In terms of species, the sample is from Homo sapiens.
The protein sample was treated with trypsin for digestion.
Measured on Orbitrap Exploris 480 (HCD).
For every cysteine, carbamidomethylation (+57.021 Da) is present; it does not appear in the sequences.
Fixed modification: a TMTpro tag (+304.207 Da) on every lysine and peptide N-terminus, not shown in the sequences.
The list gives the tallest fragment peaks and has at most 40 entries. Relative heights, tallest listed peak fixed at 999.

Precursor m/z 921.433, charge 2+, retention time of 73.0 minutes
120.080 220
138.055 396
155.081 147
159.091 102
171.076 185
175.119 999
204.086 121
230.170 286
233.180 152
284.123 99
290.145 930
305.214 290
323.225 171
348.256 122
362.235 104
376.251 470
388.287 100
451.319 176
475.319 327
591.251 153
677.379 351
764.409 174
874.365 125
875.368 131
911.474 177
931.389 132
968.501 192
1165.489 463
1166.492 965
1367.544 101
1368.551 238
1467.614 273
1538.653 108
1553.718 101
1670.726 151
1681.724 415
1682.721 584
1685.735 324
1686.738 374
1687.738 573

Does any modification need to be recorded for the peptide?
Modifications to report: none.

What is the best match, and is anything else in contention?
AVSDSFGPGEWDDR
Match confidence: 0.99
Not ruled out: none found

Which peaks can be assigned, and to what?
y1 (175.119), y2 (290.145), y4 (591.251), y7 (874.365), y8 (931.389), y10 (1165.489), y12 (1367.544), b1 (376.251), b2 (475.319), b4 (677.379), b5 (764.409), b6 (911.474), b7 (968.501), a1 (348.256), GP internal (155.081), PGE internal (284.123), Imm-F (120.080), Imm-W (159.091), intact tag (305.214), y7 isotope (875.368)